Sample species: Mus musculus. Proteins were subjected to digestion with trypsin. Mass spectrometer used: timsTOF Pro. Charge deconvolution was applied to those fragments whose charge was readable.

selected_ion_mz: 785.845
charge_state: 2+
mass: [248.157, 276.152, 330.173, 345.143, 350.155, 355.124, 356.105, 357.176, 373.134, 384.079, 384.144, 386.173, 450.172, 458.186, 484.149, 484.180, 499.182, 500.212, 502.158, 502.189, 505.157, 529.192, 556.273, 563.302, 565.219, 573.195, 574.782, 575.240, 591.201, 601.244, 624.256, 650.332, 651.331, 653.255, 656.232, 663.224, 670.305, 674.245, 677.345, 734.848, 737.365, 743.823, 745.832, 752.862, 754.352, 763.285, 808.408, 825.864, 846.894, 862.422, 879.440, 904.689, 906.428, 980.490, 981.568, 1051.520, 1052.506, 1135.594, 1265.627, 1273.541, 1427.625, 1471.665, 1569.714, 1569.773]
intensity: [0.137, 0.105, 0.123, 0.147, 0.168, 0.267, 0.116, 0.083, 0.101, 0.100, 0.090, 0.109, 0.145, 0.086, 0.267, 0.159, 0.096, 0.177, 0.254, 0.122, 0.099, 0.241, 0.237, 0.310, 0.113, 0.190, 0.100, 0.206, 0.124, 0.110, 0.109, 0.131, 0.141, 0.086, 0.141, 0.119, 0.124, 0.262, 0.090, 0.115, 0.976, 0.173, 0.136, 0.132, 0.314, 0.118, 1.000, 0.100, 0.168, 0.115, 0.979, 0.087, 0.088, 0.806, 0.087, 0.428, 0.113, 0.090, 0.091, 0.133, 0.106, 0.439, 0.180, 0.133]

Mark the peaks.
- y2, 276.152
- a3, 345.143
- b3-H2O, 355.124
- b3-NH3, 356.105
- b3, 373.134
- b4-H2O, 502.158
- y5, 563.302
- b5-H2O, 573.195
- b5, 591.201
- y6, 650.332
- b6-H2O, 674.245
- y7, 737.365
- b7, 763.285
- y8, 808.408
- y9-NH3, 862.422
- y9, 879.440
- y10, 980.490
- y11, 1051.520

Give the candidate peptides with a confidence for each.
ENEM(ox)ATAASSSSLEK
Confidence in the match: 99%

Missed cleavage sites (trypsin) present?
No.